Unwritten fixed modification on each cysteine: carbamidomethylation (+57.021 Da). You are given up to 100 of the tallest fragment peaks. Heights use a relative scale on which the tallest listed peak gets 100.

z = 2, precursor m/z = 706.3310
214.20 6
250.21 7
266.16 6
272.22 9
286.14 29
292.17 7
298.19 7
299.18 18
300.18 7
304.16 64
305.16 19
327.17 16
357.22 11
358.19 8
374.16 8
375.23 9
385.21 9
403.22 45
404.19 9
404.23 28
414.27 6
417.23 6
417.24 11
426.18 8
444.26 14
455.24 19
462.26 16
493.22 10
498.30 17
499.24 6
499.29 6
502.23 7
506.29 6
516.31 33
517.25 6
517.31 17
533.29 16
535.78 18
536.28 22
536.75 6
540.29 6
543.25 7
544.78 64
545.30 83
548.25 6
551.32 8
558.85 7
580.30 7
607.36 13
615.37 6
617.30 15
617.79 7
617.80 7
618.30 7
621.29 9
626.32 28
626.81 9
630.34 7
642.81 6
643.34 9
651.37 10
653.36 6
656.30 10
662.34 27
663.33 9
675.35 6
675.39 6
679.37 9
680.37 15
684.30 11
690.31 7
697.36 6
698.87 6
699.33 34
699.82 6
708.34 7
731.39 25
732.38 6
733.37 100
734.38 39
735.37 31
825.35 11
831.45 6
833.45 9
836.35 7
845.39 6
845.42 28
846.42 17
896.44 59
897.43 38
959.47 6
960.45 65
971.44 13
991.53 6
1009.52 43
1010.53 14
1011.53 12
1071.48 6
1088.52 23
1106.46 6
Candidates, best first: {"SSEVLYAEAADEK": "very high"}
Mods: none
Elemental formula: C60H94N14O25
Calculated monoisotopic mass: 1410.6515 Da
Explained intensity: 39%
Backbone bonds with an ion: 7 of 12
Protein: Peptidyl-prolyl cis-trans isomerase CPR6 (CPR6, P53691)
Organism: Saccharomyces cerevisiae
Residues the ladder does not order: S1-E3, A10-K13
Peak assignments:
- b3-H2O, 286.14
- b3, 304.16
- y3-NH3, 374.16
- a4, 375.23
- b4-H2O, 385.21
- b4, 403.22
- b4+i, 404.19
- y4-H2O, 444.26
- y4, 462.26
- b5-H2O, 498.30
- b5, 516.31
- b5+i, 517.25
- y5, 533.29
- a6, 651.37
- y6, 662.34
- y6+i, 663.33
- b6, 679.37
- parent-H2O²⁺, 697.36
- y7, 733.37
- y7+i, 734.38
- y8, 896.44
- y8+i, 897.43
- y9-H2O, 991.53
- y9, 1009.52
- y9+i, 1010.53

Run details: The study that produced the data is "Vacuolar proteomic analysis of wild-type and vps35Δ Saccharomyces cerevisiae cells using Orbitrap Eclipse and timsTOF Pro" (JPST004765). The sample comes from Saccharomyces cerevisiae. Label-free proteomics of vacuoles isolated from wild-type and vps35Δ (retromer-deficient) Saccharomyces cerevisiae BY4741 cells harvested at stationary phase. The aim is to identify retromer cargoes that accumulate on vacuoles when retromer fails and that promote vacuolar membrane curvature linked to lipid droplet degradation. Recorded for this sample: strain: BY4741; material: isolated vacuoles; genotype: vps35 deletion; time: stationary phase. Digest: trypsin. MS2 resolution: low (0.5 m/z tolerance).